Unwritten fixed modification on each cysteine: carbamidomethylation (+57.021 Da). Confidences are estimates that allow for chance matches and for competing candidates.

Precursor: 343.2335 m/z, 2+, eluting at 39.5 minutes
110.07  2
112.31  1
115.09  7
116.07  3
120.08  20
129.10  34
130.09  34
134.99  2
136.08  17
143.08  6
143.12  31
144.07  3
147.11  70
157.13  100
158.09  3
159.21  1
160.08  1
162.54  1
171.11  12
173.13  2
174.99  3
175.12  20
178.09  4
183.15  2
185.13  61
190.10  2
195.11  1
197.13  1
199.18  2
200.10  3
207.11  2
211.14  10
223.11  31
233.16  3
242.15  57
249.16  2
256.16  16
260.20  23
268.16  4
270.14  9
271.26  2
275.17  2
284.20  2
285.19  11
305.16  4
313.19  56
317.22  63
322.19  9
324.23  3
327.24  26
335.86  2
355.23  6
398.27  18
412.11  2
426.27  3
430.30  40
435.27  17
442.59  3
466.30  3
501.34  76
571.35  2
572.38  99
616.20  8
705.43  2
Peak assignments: 147.11 y1, 260.20 y2, 317.22 y3, 430.30 y4, 501.34 y5, 572.38 y6, 185.13 b2, 256.16 b3, 426.27 b5, 129.10 y1-H2O, 130.09 y1-NH3, 157.13 a2, 398.27 a5, 115.09 AA-CO internal, 143.08 AA internal, 143.12 LG-CO internal, 171.11 LG internal, 242.15 ALG internal, 284.20 LGI internal, 313.19 AALG internal, 355.23 ALGI internal
What it could be:
  LAALGIK | about even
  IAALGIK | about even
I/L variants: identical fragment masses.
Measured neutral mass: 684.452 Da

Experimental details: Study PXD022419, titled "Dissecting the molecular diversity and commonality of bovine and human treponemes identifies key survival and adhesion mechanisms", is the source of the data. Conditions of this sample: material: cell pellet. Cleavage enzyme: trypsin. Analysis was carried out on Q Exactive.